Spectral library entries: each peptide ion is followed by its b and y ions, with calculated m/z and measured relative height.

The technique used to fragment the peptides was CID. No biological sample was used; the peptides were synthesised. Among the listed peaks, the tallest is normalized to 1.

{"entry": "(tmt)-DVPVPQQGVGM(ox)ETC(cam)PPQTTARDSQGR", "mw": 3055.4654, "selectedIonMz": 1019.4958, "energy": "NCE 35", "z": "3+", "mz_array": [345.197,395.202,444.266,445.726,447.231,496.249,541.318,562.258,608.805,640.387,657.331,737.440,787.871,852.392,865.498,954.420,993.557,1003.955,1032.465,1050.578,1096.495,1149.646,1160.524,1206.668,1209.050,1216.603,1248.115,1258.584,1305.628,1307.111,1313.656,1349.144,1353.703,1356.645,1413.173,1441.684,1482.746,1574.734,1583.794,1743.824,1907.833], "intensity_array": [0.54,0.02,0.56,0.12,0.65,0.04,0.17,0.08,0.02,0.81,0.31,0.12,0.35,0.08,0.10,0.10,0.44,0.04,0.02,0.06,0.02,0.13,0.02,0.04,0.63,0.08,0.04,0.04,0.94,1.00,0.04,0.06,0.02,0.52,0.04,0.12,0.08,0.02,0.02,0.08,0.06], "assignment": ["b1","y7++","b2","y8++","y4","y9++","b3","y5","y11++","b4","y12++","b5","y14++","y15++","b6","y17++","b7","y18++","y19++","b8","y20++","b9","y21++","b10","y22++","y11","b21++","y23++","b22++","y24++","y12","b23++","b11","y25++","b24++","b25++","b12","y14","b13","b14","y17"]}

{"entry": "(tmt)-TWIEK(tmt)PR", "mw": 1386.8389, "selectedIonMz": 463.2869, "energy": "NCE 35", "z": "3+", "mz_array": [175.119,272.172,331.218,436.282,517.297,529.321,558.845,607.371,629.430,630.381,758.472,759.424,871.556,1057.636], "intensity_array": [0.21,0.19,0.09,0.06,0.18,0.15,1.00,0.30,0.08,0.22,0.07,0.49,0.02,0.01], "assignment": ["y1","y2","b1","y5++","b2","y6++","b5++","b6++","y3","b3","y4","b4","y5","y6"]}